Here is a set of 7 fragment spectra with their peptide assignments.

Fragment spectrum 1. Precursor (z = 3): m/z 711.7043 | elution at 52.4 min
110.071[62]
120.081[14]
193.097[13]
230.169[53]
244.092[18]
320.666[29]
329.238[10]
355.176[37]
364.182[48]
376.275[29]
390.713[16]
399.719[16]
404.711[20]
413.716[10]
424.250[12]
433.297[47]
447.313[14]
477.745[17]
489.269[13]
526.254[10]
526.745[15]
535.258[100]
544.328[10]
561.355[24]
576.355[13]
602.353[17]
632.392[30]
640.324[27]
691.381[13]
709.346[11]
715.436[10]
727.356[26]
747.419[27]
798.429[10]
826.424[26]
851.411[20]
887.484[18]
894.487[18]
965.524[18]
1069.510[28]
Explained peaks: 110.071 = H immonium; 120.081 = F immonium; 230.169 = whole tag; 244.092 = QD internal; 320.666 = b4(2+); 355.176 = b5-H2O(2+); 364.182 = b5(2+); 376.275 = y1; 404.711 = b6-H2O(2+); 413.716 = b6(2+); 424.250 = b2; 433.297 = y2; 477.745 = b7(2+); 526.254 = b8-H2O(2+); 526.745 = b8-NH3(2+); 535.258 = b8(2+); 544.328 = y3-NH3; 561.355 = y3; 632.392 = y4; 640.324 = b4; 709.346 = b5-H2O; 727.356 = b5; 747.419 = y5; 798.429 = a6; 826.424 = b6; 894.487 = y6; 965.524 = y7; 1069.510 = b8
Peptide matches:
  [TMT6plex]-GHTDSVQDVAFDAQGK[TMT6plex] (confidence 99%)
Calculated monoisotopic mass: 2132.0904 Da | Species: Drosophila melanogaster

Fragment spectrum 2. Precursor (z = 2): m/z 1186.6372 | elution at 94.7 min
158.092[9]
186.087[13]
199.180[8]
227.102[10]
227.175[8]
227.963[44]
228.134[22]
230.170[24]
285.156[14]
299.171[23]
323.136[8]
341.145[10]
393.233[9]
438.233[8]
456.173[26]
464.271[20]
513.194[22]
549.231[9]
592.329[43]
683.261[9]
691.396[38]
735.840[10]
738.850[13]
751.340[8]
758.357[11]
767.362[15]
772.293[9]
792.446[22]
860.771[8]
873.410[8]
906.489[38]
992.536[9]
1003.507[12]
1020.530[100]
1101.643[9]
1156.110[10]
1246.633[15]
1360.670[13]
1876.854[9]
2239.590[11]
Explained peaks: 158.092 = NA-CO internal; 186.087 = NA internal; 199.180 = LL-CO internal; 227.102 = PE internal; 227.175 = LL internal; 228.134 = QV internal; 230.170 = whole tag; 285.156 = NAV internal; 299.171 = AQV internal; 323.136 = NPE-H2O internal; 341.145 = NPE internal; 393.233 = b1; 456.173 = PEND internal; 464.271 = b2; 513.194 = PENDG internal; 592.329 = b3; 691.396 = b4; 792.446 = b5; 906.489 = b6; 992.536 = a7; 1003.507 = b7-NH3; 1020.530 = b7; 1246.633 = b9; 1360.670 = b10
Peptide matches:
  [TMT6plex]-YAQVTNNPENDGVINAVLLV (confidence 90%)
Calculated monoisotopic mass: 2371.2586 Da | Species: Drosophila melanogaster

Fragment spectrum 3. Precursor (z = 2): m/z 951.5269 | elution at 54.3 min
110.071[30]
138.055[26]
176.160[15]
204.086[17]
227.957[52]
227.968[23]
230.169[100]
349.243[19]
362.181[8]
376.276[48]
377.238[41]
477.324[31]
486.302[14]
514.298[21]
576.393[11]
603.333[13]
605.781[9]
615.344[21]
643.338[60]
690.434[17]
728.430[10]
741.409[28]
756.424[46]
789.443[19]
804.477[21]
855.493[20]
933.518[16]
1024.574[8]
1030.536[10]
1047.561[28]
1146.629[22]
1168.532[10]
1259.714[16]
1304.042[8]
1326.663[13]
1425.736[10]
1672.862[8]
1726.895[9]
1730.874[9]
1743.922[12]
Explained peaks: 110.071 = H immonium; 230.169 = whole tag; 349.243 = a1; 376.276 = y1; 377.238 = b1; 477.324 = y2; 486.302 = a2; 514.298 = b2; 576.393 = y3; 615.344 = a3; 643.338 = b3; 690.434 = y4; 728.430 = a4; 756.424 = b4; 804.477 = y5; 855.493 = b5; 933.518 = y6; 1030.536 = y7-NH3; 1047.561 = y7; 1146.629 = y8; 1259.714 = y9; 1326.663 = b9; 1425.736 = b10
Peptide matches:
  [TMT6plex]-FHEIVNENNVTK[TMT6plex] (confidence 99%)
Calculated monoisotopic mass: 1901.0413 Da | Species: Drosophila melanogaster

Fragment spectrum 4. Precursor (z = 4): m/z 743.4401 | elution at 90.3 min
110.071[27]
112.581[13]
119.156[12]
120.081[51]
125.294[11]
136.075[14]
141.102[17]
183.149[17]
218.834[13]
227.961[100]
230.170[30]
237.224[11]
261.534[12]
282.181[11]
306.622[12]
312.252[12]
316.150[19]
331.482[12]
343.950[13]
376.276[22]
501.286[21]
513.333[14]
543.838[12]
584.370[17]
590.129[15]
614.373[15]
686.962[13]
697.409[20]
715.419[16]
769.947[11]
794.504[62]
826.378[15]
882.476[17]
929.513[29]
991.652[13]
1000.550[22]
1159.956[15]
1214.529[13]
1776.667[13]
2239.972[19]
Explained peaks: 110.071 = H immonium; 230.170 = whole tag; 282.181 = APL internal; 316.150 = TVD internal; 376.276 = y1; 501.286 = b3; 513.333 = y2; 584.370 = y3; 614.373 = b4; 697.409 = b5-H2O; 715.419 = b5; 794.504 = y5; 929.513 = b7; 1000.550 = b8
Peptide matches:
  [TMT6plex]-DGVLTVDAPLPALTAGETLIPIAHK[TMT6plex] (confidence 90%)
Calculated monoisotopic mass: 2969.7207 Da

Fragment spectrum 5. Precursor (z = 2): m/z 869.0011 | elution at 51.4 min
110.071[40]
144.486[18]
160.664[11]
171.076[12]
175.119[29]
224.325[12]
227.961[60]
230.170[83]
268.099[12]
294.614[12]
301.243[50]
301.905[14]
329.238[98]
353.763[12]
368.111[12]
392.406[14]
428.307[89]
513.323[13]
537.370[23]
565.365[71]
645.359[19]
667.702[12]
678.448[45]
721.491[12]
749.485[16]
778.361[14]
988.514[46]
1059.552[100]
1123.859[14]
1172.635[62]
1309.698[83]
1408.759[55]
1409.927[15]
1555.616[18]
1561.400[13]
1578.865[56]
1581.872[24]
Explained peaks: 110.071 = H immonium; 175.119 = y1; 230.170 = whole tag; 301.243 = a1; 329.238 = b1; 428.307 = b2; 537.370 = a3; 565.365 = b3; 645.359 = b12-H2O(2+); 678.448 = b4; 721.491 = a5; 749.485 = b5; 988.514 = y11; 1059.552 = y12; 1172.635 = y13; 1309.698 = y14; 1408.759 = y15
Peptide matches:
  [TMT6plex]-VVHLAGQATGGSALAR (confidence 90%)
Calculated monoisotopic mass: 1735.9896 Da

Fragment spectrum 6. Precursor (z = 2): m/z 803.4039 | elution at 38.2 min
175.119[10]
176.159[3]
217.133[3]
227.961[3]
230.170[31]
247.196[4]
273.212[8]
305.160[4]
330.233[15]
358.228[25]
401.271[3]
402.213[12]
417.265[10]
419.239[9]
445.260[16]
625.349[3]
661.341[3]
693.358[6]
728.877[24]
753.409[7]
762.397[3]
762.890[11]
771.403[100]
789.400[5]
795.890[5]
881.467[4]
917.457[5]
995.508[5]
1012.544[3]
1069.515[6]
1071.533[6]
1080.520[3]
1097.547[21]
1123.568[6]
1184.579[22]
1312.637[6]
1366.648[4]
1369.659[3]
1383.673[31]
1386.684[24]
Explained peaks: 175.119 = y1; 230.170 = whole tag; 305.160 = y2-NH3; 330.233 = a1; 358.228 = b1; 402.213 = y3-NH3; 417.265 = a2; 419.239 = y3; 445.260 = b2; 625.349 = b4-CH4SO; 661.341 = y5; 753.409 = b5-CH4SO; 771.403 = parent-CH4SO(2+); 789.400 = y6; 881.467 = b6-CH4SO; 917.457 = y7; 995.508 = b7-CH4SO; 1097.547 = y9-CH4SO; 1123.568 = b8-CH4SO; 1184.579 = y10-CH4SO
Peptide matches:
  [TMT6plex]-QSPM[Oxidation]QQNQPFR (confidence 99%)
Calculated monoisotopic mass: 1604.7932 Da | Species: Drosophila melanogaster

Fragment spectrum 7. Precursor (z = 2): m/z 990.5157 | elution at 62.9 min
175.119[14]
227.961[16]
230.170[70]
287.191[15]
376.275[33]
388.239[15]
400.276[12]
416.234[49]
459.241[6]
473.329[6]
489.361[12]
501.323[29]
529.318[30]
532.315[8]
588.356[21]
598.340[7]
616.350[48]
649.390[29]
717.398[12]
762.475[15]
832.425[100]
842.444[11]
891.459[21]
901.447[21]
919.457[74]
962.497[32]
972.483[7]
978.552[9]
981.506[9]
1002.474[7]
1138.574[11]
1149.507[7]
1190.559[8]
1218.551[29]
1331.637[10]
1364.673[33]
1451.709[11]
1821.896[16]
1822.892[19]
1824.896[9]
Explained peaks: 230.170 = whole tag; 287.191 = b1; 376.275 = y1; 388.239 = a2; 416.234 = b2; 489.361 = y2; 501.323 = a3; 529.318 = b3; 588.356 = a4; 598.340 = b4-H2O; 616.350 = b4; 649.390 = y3; 762.475 = y4; 842.444 = b6; 978.552 = y6; 981.506 = parent-H2O(2+); 1002.474 = b7; 1138.574 = y7; 1190.559 = a9; 1218.551 = b9; 1331.637 = b10; 1364.673 = y9; 1451.709 = y10
Peptide matches:
  [TMT6plex]-GELSPEC[Carbamidomethyl]SEIC[Carbamidomethyl]LK[TMT6plex] (confidence 99%)
Calculated monoisotopic mass: 1979.0109 Da | Species: Drosophila melanogaster

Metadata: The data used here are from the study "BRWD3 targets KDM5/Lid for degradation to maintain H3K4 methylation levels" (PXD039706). The sample is from Drosophila melanogaster. Recorded for this sample: material: embryos; time: 18-24 h after egg laying; extract: anti-HA immunoprecipitation; mixed conditions: BRWD3-HA IP and Oregon-R control IP, 3 replicates each. enzyme=trypsin. Setup: Orbitrap Fusion, HCD.